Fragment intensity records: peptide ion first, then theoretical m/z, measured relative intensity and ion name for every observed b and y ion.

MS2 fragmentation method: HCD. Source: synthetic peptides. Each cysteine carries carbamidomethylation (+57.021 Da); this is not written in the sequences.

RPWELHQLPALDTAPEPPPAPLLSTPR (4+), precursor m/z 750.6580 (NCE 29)
<pre>
175.12: 13 <y1>
254.16: 17 <b2>
272.17: 15 <y2>
373.22: 9 <y3>
392.24: 61 <y7++>
427.76: 5 <y8++>
460.25: 29 <y4>
476.28: 24 <y9++>
524.81: 999 <y10++>
569.28: 20 <b4>
573.34: 26 <y5>
573.34: 26 <y11++>
579.31: 43 <b9++>
637.86: 63 <y12++>
683.69: 10 <b18+++>
686.42: 8 <y6>
716.04: 6 <b19+++>
728.89: 7 <b12++>
779.41: 14 <b13++>
783.47: 99 <y7>
819.43: 107 <b6>
847.46: 8 <b23+++>
863.46: 230 <b15++>
947.48: 7 <b7>
951.56: 99 <y9>
976.50: 174 <b17++>
1048.61: 144 <y10>
1109.08: 13 <b20++>
1157.62: 49 <b9>
1159.63: 14 <y22++>
1274.71: 45 <y12>
</pre>

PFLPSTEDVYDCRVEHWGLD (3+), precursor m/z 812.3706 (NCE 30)
<pre>
134.04: 53 <y1>
245.13: 999 <b2>
247.13: 40 <y2>
358.21: 237 <b3>
490.23: 86 <y4>
586.27: 61 <y9++>
627.29: 76 <y5>
774.85: 37 <y12++>
973.44: 104 <b16++>
990.92: 73 <y16++>
1039.45: 516 <y17++>
1095.99: 89 <y18++>
1171.53: 86 <y9>
1286.56: 42 <y10>
1449.62: 55 <y11>
</pre>

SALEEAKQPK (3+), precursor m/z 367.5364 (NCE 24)
<pre>
147.11: 45 <y1>
159.08: 196 <b2>
244.17: 60 <y2>
286.18: 45 <y5++>
350.70: 61 <y6++>
372.22: 23 <y3>
415.22: 177 <y7++>
471.77: 999 <y8++>
500.32: 29 <y4>
507.28: 314 <y9++>
571.36: 53 <y5>
700.40: 178 <y6>
829.44: 113 <y7>
</pre>

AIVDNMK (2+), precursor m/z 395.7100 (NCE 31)
<pre>
147.11: 276 <y1>
185.13: 320 <b2>
278.15: 266 <y2>
360.19: 8 <y6++>
392.20: 360 <y3>
507.22: 697 <y4>
606.29: 999 <y5>
719.38: 22 <y6>
</pre>

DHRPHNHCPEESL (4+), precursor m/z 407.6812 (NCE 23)
<pre>
110.07: 138 <immonium H>
132.10: 478 <y1>
219.13: 128 <y2>
253.09: 45 <b2>
298.81: 37 <b7+++>
322.16: 46 <b5++>
352.15: 124 <b8+++>
384.50: 37 <b9+++>
409.19: 67 <b3>
427.52: 859 <b10+++>
447.71: 276 <b7++>
470.53: 999 <b11+++>
499.54: 686 <b12+++>
527.72: 687 <b8++>
574.27: 29 <y5>
576.25: 38 <b9++>
640.77: 662 <b10++>
643.31: 30 <b5>
705.29: 764 <b11++>
757.35: 40 <b6>
894.41: 32 <b7>
</pre>

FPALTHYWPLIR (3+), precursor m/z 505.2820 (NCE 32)
<pre>
175.12: 118 <y1>
245.13: 74 <b2>
249.67: 102 <y4++>
288.20: 34 <y2>
316.17: 21 <b3>
401.29: 57 <y3>
415.71: 11 <b7++>
424.24: 15 <y6++>
429.25: 5 <b4>
492.77: 234 <y7++>
498.34: 999 <y4>
508.75: 8 <b8++>
530.30: 12 <b5>
543.30: 147 <y8++>
557.28: 2 <b9++>
599.84: 126 <y9++>
635.36: 398 <y10++>
667.36: 61 <b6>
683.89: 303 <y11++>
684.42: 527 <y5>
830.42: 29 <b7>
847.48: 292 <y6>
984.54: 104 <y7>
1085.59: 64 <y8>
1198.67: 11 <y9>
1269.71: 6 <y10>
</pre>